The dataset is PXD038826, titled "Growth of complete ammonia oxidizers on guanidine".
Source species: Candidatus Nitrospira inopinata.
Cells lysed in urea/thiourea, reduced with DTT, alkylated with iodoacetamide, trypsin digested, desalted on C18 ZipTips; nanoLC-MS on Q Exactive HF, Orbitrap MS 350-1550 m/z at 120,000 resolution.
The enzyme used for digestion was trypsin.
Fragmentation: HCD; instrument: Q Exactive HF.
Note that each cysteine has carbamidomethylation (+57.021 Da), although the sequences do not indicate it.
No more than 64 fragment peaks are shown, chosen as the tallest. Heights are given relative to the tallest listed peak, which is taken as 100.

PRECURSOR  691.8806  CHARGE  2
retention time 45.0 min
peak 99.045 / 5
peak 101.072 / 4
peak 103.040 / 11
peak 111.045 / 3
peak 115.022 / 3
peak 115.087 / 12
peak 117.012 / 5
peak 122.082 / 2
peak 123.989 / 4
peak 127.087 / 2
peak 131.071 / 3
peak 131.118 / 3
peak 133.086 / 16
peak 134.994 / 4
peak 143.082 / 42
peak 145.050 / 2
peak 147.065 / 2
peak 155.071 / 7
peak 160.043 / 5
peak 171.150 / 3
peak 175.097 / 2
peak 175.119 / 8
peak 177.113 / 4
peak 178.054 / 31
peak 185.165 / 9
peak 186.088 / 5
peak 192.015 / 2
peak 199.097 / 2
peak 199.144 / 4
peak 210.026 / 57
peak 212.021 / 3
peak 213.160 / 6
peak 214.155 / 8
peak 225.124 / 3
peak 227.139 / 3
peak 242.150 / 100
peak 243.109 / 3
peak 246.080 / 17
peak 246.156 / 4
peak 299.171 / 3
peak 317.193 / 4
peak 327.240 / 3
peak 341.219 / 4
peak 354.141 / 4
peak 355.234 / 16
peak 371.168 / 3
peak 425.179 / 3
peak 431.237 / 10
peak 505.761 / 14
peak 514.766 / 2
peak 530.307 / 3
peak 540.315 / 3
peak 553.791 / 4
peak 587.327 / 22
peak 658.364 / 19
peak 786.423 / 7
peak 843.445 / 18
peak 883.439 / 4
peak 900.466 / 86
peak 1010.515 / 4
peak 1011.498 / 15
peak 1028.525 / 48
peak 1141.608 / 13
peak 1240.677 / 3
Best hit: (+43.01)-VVIQGGQAGVNAAR, 0.85
PTMs: carbamylation on the N-terminus
Elemental formula: C57H99N21O19
Theoretical neutral mass: 1381.7426 Da
Cleavages seen: 13 of 13
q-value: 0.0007
Protein's organism: Candidatus Nitrospira
Assigned peaks: y1 at 175.12, y2 at 246.16, y3 at 317.19, y4 at 431.24, y5 at 530.31, y6 at 587.33, y7 at 658.36, y8 at 786.42, y9 at 843.45, y10 at 900.47, y11 at 1028.53, y11^2+ at 514.77, y12 at 1141.61, y13 at 1240.68, b1 at 143.08, b2 at 242.15, b3 at 355.23, b5 at 540.32, y10-NH3 at 883.44, y11-NH3 at 1011.50, a1 at 115.09, a2 at 214.16, a3 at 327.24, VI-CO internal at 185.17, QG internal at 186.09, VI internal at 213.16, QGG internal at 243.11, IQG internal at 299.17, VIQ internal at 341.22, QGGQ internal at 371.17, imm Q at 101.07